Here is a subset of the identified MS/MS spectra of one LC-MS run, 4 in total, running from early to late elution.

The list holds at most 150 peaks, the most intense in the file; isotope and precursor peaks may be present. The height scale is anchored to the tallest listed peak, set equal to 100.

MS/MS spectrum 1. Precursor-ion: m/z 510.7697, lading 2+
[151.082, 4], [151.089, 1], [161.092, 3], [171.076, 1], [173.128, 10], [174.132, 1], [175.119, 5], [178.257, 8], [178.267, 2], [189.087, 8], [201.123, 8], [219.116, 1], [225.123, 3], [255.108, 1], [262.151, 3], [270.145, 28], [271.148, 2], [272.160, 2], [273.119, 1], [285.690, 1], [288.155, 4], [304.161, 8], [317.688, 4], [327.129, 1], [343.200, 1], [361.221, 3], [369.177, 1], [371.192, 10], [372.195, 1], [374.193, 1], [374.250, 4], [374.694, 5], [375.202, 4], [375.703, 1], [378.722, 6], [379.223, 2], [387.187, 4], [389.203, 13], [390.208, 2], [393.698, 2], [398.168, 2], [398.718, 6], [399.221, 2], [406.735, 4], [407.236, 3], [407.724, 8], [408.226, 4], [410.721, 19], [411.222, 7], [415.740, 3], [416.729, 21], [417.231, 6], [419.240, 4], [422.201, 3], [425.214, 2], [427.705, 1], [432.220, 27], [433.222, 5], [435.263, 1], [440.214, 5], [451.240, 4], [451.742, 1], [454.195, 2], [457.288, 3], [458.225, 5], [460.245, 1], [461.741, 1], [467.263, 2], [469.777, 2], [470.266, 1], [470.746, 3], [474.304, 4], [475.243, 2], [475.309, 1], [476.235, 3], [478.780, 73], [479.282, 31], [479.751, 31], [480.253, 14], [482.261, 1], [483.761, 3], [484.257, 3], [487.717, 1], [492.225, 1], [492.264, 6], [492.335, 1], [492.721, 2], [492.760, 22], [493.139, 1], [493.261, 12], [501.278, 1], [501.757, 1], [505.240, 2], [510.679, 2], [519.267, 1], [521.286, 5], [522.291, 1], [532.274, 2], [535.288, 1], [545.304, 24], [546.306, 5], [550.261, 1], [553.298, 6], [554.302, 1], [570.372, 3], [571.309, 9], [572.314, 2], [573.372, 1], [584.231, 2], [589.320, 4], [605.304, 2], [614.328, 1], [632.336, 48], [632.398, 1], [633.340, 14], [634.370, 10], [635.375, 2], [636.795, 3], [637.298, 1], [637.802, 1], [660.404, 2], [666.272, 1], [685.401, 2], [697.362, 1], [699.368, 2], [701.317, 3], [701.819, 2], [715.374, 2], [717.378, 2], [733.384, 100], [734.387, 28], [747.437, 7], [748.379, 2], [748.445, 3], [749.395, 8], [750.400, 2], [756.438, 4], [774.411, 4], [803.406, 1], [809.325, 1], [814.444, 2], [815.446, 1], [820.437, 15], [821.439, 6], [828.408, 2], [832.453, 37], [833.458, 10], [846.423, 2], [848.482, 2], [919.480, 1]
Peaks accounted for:
m/z 161.092: a2
m/z 171.076: b2-H2O
m/z 173.128: VT-CO internal
m/z 174.132: VT-CO internal M+1
m/z 175.119: y1
m/z 189.087: b2
m/z 201.123: VT internal
m/z 270.145: b3-H2O
m/z 271.148: b3-H2O M+1
m/z 288.155: b3
m/z 304.161: y2
m/z 371.192: b4-H2O
m/z 372.195: b4-H2O M+1
m/z 389.203: b4
m/z 390.208: b4 M+1
m/z 407.724: y7-H2O^2
m/z 408.226: y7-H2O^2 M+1
m/z 416.729: y7^2
m/z 417.231: y7^2 M+1
m/z 432.220: y3
m/z 433.222: y3 M+1
m/z 451.240: y8-H2O^2
m/z 451.742: y8-H2O^2 M+1
m/z 458.225: b5-H2O
m/z 460.245: y8^2
m/z 476.235: b5
m/z 545.304: y4
m/z 546.306: y4 M+1
m/z 571.309: b6-H2O
m/z 572.314: b6-H2O M+1
m/z 589.320: b6
m/z 614.328: y5-H2O
m/z 632.336: y5
m/z 633.340: y5 M+1
m/z 699.368: b7-H2O
m/z 715.374: y6-H2O
m/z 717.378: b7
m/z 733.384: y6
m/z 734.387: y6 M+1
m/z 814.444: y7-H2O
m/z 815.446: y7-H2O M+1
m/z 828.408: b8-H2O
m/z 832.453: y7
m/z 833.458: y7 M+1
m/z 846.423: b8
m/z 919.480: y8
Potential peptides:
#1 TSVTSIQER [99%]
Likely co-fragmented peptide: NGTSSVIVSR, 2+, precursor 510.28. Ions: y2 262.151, b3 273.119, y3 361.221, y4 474.304, y5 573.372, y6 660.404, y7 747.437, y8 848.482

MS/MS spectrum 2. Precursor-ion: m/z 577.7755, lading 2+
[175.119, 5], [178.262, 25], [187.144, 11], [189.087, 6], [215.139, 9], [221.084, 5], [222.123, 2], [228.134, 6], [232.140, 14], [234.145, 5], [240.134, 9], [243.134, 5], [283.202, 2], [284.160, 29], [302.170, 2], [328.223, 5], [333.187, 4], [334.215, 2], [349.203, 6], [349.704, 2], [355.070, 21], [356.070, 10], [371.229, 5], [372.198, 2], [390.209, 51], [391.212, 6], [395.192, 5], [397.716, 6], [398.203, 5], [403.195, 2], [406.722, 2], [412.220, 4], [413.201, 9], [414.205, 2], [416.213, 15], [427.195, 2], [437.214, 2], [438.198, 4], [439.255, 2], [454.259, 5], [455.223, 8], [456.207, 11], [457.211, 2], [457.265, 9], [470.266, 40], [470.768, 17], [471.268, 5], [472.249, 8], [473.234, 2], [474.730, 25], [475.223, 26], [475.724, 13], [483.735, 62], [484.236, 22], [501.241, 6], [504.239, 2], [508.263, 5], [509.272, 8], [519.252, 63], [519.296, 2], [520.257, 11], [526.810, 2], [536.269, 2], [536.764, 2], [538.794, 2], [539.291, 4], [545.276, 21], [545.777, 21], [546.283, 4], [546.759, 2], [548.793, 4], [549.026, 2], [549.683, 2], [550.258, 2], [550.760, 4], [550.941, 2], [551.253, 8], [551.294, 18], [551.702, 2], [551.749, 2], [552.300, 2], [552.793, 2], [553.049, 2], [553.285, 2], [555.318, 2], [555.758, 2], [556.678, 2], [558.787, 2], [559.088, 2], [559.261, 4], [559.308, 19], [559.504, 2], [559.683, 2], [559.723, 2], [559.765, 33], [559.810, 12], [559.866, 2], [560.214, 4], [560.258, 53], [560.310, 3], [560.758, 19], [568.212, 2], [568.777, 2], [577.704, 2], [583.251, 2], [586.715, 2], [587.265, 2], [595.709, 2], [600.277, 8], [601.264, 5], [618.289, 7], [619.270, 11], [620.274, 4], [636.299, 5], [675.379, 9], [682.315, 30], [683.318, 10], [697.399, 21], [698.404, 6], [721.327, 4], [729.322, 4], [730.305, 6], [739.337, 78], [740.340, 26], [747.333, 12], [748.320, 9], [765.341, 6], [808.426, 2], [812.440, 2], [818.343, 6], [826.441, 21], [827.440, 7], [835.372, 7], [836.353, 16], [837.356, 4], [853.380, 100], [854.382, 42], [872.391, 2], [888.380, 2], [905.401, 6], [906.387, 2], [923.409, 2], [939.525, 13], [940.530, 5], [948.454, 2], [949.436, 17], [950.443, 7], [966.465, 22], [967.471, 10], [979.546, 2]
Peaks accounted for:
m/z 175.119: y1
m/z 187.144: TI-CO internal
m/z 189.087: b2
m/z 215.139: TI internal
m/z 228.134: IN internal
m/z 232.140: y2
m/z 284.160: b3-H2O
m/z 302.170: b3
m/z 333.187: y3
m/z 372.198: y4-H2O
m/z 390.209: y4
m/z 391.212: y4 M+1
m/z 398.203: b4-H2O
m/z 416.213: b4
m/z 427.195: y8^2
m/z 455.223: b5-H2O
m/z 456.207: b5-NH3
m/z 457.211: b5-NH3 M+1
m/z 473.234: b5
m/z 474.730: y9-H2O^2
m/z 475.223: y9-NH3^2
m/z 475.724: y9-NH3^2 M+1
m/z 483.735: y9^2
m/z 484.236: y9^2 M+1
m/z 501.241: y5-H2O
m/z 519.252: y5
m/z 520.257: y5 M+1
m/z 618.289: b6-H2O
m/z 619.270: b6-NH3
m/z 620.274: b6-NH3 M+1
m/z 636.299: b6
m/z 682.315: y6
m/z 683.318: y6 M+1
m/z 721.327: y7-H2O
m/z 739.337: y7
m/z 740.340: y7 M+1
m/z 747.333: b7-H2O
m/z 748.320: b7-NH3
m/z 765.341: b7
m/z 835.372: y8-H2O
m/z 836.353: y8-NH3
m/z 837.356: y8-NH3 M+1
m/z 853.380: y8
m/z 854.382: y8 M+1
m/z 905.401: b9-H2O
m/z 906.387: b9-NH3
m/z 923.409: b9
m/z 948.454: y9-H2O
m/z 949.436: y9-NH3
m/z 950.443: y9-NH3 M+1
m/z 966.465: y9
m/z 967.471: y9 M+1
Potential peptides:
#1 STINGYEGTGR [99%]

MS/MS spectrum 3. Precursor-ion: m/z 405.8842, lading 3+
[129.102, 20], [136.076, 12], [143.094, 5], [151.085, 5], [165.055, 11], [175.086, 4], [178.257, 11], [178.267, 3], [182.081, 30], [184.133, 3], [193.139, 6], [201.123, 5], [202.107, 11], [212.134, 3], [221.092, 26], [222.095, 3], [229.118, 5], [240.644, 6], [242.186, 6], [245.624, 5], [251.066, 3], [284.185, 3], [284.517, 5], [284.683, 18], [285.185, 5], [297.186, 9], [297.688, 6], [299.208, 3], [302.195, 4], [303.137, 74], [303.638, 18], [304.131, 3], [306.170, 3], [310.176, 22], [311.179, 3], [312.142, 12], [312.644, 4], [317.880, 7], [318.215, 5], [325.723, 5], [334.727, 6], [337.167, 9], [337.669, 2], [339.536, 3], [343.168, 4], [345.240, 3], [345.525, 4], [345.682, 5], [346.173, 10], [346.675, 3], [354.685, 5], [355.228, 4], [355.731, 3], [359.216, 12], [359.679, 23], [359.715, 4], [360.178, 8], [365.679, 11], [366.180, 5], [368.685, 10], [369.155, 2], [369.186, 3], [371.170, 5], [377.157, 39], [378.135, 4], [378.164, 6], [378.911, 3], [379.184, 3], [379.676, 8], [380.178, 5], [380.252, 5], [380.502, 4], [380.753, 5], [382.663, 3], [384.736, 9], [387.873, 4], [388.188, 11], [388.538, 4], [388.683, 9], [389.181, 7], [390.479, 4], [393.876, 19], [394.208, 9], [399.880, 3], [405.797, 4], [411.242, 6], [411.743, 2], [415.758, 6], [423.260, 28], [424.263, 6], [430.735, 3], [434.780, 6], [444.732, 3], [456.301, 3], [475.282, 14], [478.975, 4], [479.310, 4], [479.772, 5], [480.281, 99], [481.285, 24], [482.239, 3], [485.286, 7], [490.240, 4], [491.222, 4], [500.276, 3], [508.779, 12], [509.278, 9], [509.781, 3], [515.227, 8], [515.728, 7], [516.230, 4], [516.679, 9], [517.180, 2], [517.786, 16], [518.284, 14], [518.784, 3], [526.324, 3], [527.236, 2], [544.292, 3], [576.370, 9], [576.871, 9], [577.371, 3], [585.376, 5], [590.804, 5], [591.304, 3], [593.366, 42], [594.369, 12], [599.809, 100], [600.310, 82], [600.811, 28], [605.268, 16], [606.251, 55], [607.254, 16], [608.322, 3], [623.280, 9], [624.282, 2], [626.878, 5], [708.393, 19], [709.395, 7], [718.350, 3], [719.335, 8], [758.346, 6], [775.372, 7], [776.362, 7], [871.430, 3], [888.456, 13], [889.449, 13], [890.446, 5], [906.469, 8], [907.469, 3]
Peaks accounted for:
m/z 136.076: Imm-Y
m/z 182.081: y1
m/z 201.123: ID-CO internal
m/z 212.134: y3^2
m/z 229.118: ID internal
m/z 240.644: y4^2
m/z 242.186: IK internal
m/z 245.624: b4-H2O^2
m/z 297.186: y5^2
m/z 297.688: y5^2 M+1
m/z 299.208: GIK internal
m/z 303.137: b5-H2O^2
m/z 303.638: b5-H2O^2 M+1
m/z 310.176: y2
m/z 311.179: y2 M+1
m/z 312.142: b5^2
m/z 312.644: b5^2 M+1
m/z 359.679: b6-H2O^2
m/z 360.178: b6-H2O^2 M+1
m/z 366.180: HID internal
m/z 368.685: b6^2
m/z 369.186: b6^2 M+1
m/z 377.157: b3-H2O
m/z 378.164: b3-H2O M+1
m/z 388.188: b7-H2O^2
m/z 388.683: b7-NH3^2
m/z 389.181: b7-NH3^2 M+1
m/z 399.880: prec-H2O^3
m/z 411.242: y7^2
m/z 411.743: y7^2 M+1
m/z 423.260: y3
m/z 424.263: y3 M+1
m/z 444.732: b8-H2O^2
m/z 479.772: y8^2
m/z 480.281: y4
m/z 481.285: y4 M+1
m/z 490.240: b4-H2O
m/z 491.222: b4-NH3
m/z 508.779: b9-H2O^2
m/z 509.278: b9-H2O^2 M+1
m/z 509.781: b9-H2O^2 M+2
m/z 517.786: b9^2
m/z 518.284: b9^2 M+1
m/z 518.784: b9^2 M+2
m/z 544.292: y9^2
m/z 593.366: y5
m/z 594.369: y5 M+1
m/z 605.268: b5-H2O
m/z 606.251: b5-NH3
m/z 607.254: b5-NH3 M+1
m/z 608.322: prec^2
m/z 623.280: b5
m/z 624.282: b5 M+1
m/z 708.393: y6
m/z 709.395: y6 M+1
m/z 718.350: b6-H2O
m/z 719.335: b6-NH3
m/z 775.372: b7-H2O
m/z 776.362: b7-NH3
m/z 888.456: b8-H2O
m/z 906.469: b8
m/z 907.469: b8 M+1
Potential peptides:
#1 QEHIDLGIKY [99%]

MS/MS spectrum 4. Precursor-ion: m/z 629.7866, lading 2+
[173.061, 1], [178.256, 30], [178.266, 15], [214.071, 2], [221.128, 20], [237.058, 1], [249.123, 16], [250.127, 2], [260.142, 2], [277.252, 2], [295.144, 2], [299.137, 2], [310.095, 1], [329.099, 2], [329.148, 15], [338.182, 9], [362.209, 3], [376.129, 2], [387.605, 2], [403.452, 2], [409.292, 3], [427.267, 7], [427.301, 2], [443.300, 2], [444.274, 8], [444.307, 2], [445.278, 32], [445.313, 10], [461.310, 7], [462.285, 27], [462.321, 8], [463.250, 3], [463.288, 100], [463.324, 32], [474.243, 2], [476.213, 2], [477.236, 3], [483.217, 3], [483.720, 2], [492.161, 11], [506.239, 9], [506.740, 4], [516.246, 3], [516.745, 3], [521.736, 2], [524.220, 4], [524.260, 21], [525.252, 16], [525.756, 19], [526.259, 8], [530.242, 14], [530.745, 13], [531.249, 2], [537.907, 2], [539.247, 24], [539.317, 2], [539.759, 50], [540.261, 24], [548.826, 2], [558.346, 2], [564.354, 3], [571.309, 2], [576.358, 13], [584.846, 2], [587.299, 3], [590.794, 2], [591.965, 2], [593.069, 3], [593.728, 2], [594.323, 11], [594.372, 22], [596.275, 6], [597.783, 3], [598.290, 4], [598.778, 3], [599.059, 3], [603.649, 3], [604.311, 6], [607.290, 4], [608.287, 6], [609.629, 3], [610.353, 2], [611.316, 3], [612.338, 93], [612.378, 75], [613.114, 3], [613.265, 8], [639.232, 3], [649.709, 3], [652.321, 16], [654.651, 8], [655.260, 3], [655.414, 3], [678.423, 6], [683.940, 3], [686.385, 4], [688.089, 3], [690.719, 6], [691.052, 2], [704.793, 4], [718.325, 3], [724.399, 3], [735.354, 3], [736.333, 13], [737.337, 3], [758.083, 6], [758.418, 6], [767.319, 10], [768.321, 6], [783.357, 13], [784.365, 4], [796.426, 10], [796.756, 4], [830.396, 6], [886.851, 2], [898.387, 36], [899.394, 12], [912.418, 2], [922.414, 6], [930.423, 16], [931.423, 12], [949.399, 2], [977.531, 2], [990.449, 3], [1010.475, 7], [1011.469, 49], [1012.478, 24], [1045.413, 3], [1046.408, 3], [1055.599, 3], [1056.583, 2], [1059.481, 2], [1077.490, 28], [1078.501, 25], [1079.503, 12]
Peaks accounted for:
m/z 329.148: y2
m/z 476.213: y3
m/z 524.220: b4
m/z 530.242: b8-H2O^2
m/z 530.745: b8-H2O^2 M+1
m/z 531.249: b8-H2O^2 M+2
m/z 539.247: b8^2
m/z 597.783: prec-CH4SO^2
m/z 598.290: prec-CH4SO^2 M+1
m/z 604.311: y4
m/z 655.260: b5
m/z 718.325: y5-NH3
m/z 735.354: y5
m/z 783.357: b6
m/z 784.365: b6 M+1
m/z 912.418: b7-H2O
m/z 930.423: b7
m/z 931.423: b7 M+1
m/z 1010.475: y7
m/z 1059.481: b8-H2O
m/z 1077.490: b8
m/z 1078.501: b8 M+1
m/z 1079.503: b8 M+2
Potential peptides:
#1 M[Oxidation]TFQMKFFY [90%]
Likely co-fragmented peptide: TFIDMQWRY, 2+, precursor 630.30. Ions: b2 249.123, y2 338.182, b3 362.209, b4 477.236, y3 524.260, y4 652.321, b6 736.333, y6 898.387, b7 922.414, y7 1011.469

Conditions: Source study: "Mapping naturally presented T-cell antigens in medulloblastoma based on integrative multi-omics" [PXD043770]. The sample was prepared from Homo sapiens. Conditions of this sample: material: brain tumor tissue; clinical group: medulloblastoma; extract: HLA class I immunoprecipitation (W6/32). No enzymatic digestion preceded the measurement of these peptides. Spectra from Orbitrap Fusion Lumos, fragmentation method CID.